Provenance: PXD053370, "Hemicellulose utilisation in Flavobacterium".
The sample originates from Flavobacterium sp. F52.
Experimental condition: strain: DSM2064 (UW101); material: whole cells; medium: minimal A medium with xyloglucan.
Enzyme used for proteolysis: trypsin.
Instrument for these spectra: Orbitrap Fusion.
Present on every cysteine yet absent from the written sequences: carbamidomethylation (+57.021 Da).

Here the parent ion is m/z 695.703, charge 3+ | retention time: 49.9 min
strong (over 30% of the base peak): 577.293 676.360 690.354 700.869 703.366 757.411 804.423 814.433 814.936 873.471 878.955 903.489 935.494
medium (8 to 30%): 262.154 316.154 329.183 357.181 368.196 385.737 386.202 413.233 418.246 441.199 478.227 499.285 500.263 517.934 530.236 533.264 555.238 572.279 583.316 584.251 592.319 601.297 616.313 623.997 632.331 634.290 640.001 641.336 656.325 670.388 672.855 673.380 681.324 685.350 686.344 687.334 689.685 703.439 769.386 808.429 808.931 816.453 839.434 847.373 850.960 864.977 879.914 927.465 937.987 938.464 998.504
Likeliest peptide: TNIENIGLEEVGIAVDRDK, 90%
Formula: C88H149N25O33
Bonds covered: 10 of 18
Peaks accounted for: 329.183 is b3, 441.199 is b4-NH3, 533.264 is y4, 555.238 is b5-NH3, 623.997 is y17+++, 632.331 is y5, 685.350 is b6, 686.344 is y6-NH3, 689.685 is p-H2O+++, 700.869 is y13++, 703.366 is y6, 757.411 is y14++, 814.433 is y15++, 814.936 is y15++ 13C, 816.453 is y7, 873.471 is y8, 878.955 is y16++, 935.494 is y17++